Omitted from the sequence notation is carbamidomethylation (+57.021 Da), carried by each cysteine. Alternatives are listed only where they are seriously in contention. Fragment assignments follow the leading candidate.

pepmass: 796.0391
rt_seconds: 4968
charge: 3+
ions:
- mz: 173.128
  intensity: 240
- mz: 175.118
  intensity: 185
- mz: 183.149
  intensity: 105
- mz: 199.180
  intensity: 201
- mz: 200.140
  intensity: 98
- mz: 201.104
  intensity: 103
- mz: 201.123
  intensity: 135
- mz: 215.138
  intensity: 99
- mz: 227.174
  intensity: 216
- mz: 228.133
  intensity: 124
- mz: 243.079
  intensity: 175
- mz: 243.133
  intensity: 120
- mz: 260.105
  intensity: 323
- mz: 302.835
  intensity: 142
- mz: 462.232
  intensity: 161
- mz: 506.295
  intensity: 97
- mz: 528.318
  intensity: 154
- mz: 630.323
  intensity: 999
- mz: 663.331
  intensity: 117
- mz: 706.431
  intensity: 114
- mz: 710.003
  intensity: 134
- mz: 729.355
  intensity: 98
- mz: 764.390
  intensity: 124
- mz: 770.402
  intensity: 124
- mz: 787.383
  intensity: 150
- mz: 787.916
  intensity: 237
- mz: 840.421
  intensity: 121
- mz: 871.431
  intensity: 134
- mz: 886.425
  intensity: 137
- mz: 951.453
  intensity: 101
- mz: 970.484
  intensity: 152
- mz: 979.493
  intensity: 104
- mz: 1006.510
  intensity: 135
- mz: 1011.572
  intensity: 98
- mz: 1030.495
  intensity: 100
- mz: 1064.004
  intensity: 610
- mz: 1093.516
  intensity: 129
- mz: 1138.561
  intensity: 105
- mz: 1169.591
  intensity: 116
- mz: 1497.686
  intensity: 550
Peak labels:
y3 +WEK 462.232
y5 +PA 630.323
y14++ 886.425
y17++ +PEE 1064.004
b2 +MQ 260.105
y7-H2O 840.421
b2-NH3 243.079
Top candidate: MQPEEDWDRDLLLDPAWEK
Estimated confidence: about even
Alternatives: none
Measured neutral mass: 2385.095 Da

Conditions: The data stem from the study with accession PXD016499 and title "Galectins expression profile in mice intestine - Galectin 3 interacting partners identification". Source organism: Mus musculus. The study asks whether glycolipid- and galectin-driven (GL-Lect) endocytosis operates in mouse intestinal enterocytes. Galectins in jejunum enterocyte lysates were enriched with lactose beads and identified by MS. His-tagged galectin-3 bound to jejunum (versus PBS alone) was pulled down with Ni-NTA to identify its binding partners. Sample conditions: strain: C57BL/6; material: jejunum enterocytes. Proteolytic enzyme: trypsin. Method used for fragmentation: HCD.